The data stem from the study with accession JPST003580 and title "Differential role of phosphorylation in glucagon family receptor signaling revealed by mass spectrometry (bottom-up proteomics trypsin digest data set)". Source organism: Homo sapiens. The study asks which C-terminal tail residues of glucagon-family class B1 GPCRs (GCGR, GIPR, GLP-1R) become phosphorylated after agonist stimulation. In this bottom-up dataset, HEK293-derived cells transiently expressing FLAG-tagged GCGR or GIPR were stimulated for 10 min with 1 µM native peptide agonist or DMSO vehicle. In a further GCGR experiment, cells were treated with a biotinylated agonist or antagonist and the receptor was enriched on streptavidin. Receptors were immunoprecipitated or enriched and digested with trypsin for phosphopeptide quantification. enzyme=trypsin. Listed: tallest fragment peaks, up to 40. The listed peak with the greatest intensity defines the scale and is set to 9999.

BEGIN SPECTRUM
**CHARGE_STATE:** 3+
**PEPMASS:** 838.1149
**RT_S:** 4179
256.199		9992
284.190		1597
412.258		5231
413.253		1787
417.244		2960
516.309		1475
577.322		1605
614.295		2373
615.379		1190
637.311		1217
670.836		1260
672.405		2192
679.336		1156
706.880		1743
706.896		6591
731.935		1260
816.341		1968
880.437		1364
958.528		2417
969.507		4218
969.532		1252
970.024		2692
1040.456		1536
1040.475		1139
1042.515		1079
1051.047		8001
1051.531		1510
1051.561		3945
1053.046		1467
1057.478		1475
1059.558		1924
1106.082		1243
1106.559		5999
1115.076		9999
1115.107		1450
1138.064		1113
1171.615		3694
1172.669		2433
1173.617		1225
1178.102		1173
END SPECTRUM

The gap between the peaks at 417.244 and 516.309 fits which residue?
The observed gap, 99.065, agrees with the residue mass of valine (V), 99.068.

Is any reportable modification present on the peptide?
Yes. The peptide carries the following: carbamidomethylation on the N-terminus.

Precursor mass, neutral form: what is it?
Subtract 1.00728 from the m/z and multiply the result by 3: 2511.323 Da.

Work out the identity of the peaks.
y20^2+ 1115.076; a2 256.199; y19^2+ 1051.047; y20-17^2+ 1106.559; b3 412.258; y18^2+ 969.507; y21^2+ 1171.615; y3 417.244; y11 1172.669; y9 958.528; b10^2+ 614.295; y6 672.405; y4 516.309; b11^2+ 670.836; y20-18^2+ 1106.082; y5 615.379

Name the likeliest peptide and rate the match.
#1 [Carbamidomethyl]-LLQYSDALEHLLTTGQGVVLER - fairly confident

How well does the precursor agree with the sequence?
The error is -4.1 ppm, given a calculated m/z of 838.1184.

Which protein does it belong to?
NADH dehydrogenase [ubiquinone] 1 alpha subcomplex subunit 10, mitochondrial (NDUFA10, O95299), residues 140 to 161.

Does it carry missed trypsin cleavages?
No.